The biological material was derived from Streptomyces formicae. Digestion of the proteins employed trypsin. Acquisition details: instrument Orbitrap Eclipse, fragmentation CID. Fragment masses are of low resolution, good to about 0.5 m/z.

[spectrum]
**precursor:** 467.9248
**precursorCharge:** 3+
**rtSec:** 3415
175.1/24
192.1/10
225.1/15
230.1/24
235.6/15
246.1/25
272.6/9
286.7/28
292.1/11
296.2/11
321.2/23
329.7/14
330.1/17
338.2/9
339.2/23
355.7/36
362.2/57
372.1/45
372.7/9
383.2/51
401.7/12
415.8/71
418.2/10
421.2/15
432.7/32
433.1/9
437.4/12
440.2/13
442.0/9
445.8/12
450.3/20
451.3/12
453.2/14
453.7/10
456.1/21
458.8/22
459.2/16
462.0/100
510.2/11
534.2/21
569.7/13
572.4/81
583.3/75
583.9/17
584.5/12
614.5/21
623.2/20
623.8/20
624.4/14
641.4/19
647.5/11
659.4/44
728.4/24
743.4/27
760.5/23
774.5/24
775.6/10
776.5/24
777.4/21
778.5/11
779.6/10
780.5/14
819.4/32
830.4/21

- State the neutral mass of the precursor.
  That works out to 1400.753 Da: (m/z − 1.00728) × 3.

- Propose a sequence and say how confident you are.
  [TMTpro]-GPLSC[Carbamidomethyl]LSHAR
P(correct): 99%

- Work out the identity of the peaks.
  y1+ (175.1); y2+ (246.1); y5++ (292.1); b1+ (362.2); y6++ (372.1); y3+ (383.2); y7++ (415.8); y4-NH3+ (453.2); b2+ (459.2); precursor-H2O+++ (462.0); b7++ (510.2); b3+ (572.4); y5+ (583.3); b9++ (614.5); b4-H2O+ (641.4); b4+ (659.4); y6+ (743.4); b5+ (819.4); y7+ (830.4)

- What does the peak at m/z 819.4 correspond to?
  m/z 819.4 is labelled b5+, which refers to the first 5 residues (GPLSC), charge 1+.

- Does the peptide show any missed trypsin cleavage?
  No site was missed.

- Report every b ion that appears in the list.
  b1, b2, b3, b4, b5, b7 and b9.